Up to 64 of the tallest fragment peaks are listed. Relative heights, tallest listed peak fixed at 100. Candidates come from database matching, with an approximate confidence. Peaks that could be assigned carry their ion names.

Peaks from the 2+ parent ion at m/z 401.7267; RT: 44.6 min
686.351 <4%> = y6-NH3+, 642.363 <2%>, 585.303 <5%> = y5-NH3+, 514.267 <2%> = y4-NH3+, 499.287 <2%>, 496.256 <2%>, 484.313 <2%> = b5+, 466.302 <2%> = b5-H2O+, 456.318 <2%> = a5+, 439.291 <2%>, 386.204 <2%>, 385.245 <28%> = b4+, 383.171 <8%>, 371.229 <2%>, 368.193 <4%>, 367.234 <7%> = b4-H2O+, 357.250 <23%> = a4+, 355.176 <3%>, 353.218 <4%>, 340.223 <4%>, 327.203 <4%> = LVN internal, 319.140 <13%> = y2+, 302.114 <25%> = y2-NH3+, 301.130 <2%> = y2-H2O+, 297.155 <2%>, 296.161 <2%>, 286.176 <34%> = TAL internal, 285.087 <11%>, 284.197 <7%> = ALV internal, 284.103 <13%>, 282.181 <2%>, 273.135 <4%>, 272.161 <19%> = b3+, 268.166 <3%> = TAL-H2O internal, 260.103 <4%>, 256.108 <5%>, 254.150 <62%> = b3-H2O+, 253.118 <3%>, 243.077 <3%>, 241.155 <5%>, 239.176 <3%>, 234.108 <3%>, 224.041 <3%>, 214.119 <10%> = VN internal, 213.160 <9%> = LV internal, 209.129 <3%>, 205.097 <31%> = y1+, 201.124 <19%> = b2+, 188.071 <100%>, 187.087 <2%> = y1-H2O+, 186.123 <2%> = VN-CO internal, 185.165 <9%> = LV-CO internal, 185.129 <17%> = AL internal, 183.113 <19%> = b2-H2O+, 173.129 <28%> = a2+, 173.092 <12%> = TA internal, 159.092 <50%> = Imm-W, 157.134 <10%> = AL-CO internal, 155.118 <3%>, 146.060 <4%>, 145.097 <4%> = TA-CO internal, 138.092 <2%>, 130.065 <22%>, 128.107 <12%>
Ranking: {"VTALVNW": "98%"}
Theoretical neutral mass: 801.4385 Da
Cleavages seen: 5 of 6
Taxon: Bos taurus
Measured neutral mass: 801.439 Da
Order taken from the database: V1-T2

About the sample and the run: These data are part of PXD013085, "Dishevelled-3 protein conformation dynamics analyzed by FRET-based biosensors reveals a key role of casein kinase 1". The material is from Homo sapiens. The sample: strain: HEK293; material: immunoprecipitated FLAG-DVL3 gel band from cells; genotype: FLAG-DVL3 overexpression; extract: in-gel trypsin/chymotrypsin digest, unenriched; method: nanoLC-MS/MS DDA HCD, 65 min gradient. Proteolysis was carried out with trypsin. Fragmented using HCD.